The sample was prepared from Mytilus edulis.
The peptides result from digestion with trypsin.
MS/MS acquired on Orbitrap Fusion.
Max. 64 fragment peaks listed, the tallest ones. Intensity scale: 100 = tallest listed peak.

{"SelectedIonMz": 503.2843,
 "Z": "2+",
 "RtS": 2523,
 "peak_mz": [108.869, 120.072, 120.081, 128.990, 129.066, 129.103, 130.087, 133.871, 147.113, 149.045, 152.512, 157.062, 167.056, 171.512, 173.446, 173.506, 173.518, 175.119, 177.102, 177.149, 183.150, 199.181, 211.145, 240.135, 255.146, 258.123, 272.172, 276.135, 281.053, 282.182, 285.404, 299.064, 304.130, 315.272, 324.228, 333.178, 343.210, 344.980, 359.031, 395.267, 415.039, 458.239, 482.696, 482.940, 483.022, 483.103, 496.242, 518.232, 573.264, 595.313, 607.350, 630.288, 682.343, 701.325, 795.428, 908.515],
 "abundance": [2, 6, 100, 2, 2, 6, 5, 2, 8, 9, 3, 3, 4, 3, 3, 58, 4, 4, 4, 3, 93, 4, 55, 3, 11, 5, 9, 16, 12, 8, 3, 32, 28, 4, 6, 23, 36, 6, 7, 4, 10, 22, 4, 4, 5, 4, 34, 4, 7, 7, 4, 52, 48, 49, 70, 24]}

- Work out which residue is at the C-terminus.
  K = lysine.

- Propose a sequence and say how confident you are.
  #1 PLISVYGEK (prob. 0.99)

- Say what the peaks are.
  147.113: y1, 333.178: y3, 496.242: y4, 595.313: y5, 682.343: y6, 795.428: y7, 908.515: y8, 211.145: b2, 324.228: b3, 129.103: y1-H2O, 130.087: y1-NH3, 183.150: a2

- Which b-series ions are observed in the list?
  b2 and b3.

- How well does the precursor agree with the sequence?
  The calculated m/z comes out at 503.2844, for an error of -0.2 ppm.

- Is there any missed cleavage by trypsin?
  The peptide contains none.